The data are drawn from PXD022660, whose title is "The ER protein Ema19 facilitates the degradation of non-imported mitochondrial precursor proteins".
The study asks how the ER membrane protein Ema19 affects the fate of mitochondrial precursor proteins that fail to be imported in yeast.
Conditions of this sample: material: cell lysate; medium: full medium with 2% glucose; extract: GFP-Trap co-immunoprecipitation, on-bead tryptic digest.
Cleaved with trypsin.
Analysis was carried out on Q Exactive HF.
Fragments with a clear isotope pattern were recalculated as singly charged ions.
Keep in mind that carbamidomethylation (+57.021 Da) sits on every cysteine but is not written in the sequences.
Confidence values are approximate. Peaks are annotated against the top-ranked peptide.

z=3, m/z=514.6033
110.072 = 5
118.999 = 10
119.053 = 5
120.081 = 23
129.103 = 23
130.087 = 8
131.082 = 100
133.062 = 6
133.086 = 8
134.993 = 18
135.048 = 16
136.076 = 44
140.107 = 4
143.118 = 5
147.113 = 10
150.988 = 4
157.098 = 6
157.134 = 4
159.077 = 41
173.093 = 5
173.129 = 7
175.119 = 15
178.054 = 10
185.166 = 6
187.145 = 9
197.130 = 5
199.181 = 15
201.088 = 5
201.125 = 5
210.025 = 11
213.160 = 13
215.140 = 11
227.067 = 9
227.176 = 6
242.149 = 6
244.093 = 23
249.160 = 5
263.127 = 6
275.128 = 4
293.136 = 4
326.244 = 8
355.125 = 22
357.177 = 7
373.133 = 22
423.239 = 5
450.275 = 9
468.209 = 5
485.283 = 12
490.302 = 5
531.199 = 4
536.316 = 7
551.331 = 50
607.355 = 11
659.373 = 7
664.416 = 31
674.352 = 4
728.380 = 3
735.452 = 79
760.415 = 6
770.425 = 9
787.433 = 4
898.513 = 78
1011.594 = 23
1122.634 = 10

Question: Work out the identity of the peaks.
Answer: y1 = 147.113; y3 = 450.275; y4 = 551.331; y5 = 664.416; y6 = 735.452; y7 = 898.513; y8 = 1011.594; b2 = 159.077; b5 = 531.199; y1-H2O = 129.103; y1-NH3 = 130.087; y9-NH3 = 1122.634; a2 = 131.082; internal-AE-CO = 173.093; internal-IT-CO = 187.145; internal-IT-H2O = 197.130; internal-AE = 201.088; internal-IT = 215.140; internal-QL = 242.149; internal-DQ = 244.093; internal-EDQ-H2O = 355.125; internal-DQL = 357.177; internal-EDQ = 373.133; immonium F = 120.081; immonium Y = 136.076

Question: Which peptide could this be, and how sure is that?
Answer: SAEDQLYAITFRK (near certain, 99%)